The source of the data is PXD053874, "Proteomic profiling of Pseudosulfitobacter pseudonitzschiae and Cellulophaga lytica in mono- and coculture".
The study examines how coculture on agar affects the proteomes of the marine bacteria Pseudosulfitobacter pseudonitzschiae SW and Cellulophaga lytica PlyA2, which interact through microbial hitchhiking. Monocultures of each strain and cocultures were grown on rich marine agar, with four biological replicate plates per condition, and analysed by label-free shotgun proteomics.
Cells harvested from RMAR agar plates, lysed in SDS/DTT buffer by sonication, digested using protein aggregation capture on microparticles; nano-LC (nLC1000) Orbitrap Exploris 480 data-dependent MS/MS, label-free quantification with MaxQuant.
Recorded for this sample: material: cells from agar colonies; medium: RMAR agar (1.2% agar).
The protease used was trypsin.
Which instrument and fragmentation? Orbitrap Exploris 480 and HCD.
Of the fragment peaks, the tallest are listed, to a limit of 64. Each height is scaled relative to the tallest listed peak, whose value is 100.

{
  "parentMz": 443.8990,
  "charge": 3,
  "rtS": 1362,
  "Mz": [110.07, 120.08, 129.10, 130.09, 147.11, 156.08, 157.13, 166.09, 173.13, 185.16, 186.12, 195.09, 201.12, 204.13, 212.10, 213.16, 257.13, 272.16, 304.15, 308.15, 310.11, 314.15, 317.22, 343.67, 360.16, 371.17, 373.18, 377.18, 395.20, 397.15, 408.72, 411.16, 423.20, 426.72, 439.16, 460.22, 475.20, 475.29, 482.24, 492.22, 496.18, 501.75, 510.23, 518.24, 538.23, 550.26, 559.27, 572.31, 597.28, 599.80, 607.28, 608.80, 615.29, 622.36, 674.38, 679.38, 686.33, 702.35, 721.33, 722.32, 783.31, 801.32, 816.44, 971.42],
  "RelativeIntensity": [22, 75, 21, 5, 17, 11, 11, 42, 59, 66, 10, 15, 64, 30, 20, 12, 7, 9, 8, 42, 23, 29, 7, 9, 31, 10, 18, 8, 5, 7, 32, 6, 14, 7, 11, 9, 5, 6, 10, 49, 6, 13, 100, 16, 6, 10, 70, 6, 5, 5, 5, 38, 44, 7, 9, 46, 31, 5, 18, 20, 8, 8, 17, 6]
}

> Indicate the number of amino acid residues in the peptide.
It has 13 residues.

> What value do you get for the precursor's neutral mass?
Computed: 1328.675 Da. Method: (m/z − 1.00728) × 3.

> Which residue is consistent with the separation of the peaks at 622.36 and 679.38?
The two peaks differ by 57.02; this matches glycine (G), residue mass 57.02.

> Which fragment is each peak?
y1 (147.11); y2 (204.13); y3 (317.22); y5 (475.29); y6 (622.36); y7 (679.38); y8 (816.44); y8^2+ (408.72); y10^2+ (501.75); y11^2+ (559.27); y11^3+ (373.18); y12^2+ (608.80); b2 (213.16); y1-18 (129.10); y1-17 (130.09); y2-18 (186.12); y4-17^2+ (201.12); y11-18^2+ (550.26); y12-18^2+ (599.80); a2 (185.16); HG internal (195.09); GTL internal (272.16); DDAH internal (439.16); imm H (110.07); imm F (120.08)

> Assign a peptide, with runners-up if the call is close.
- LVDDAHGFGTLGK, probability 0.99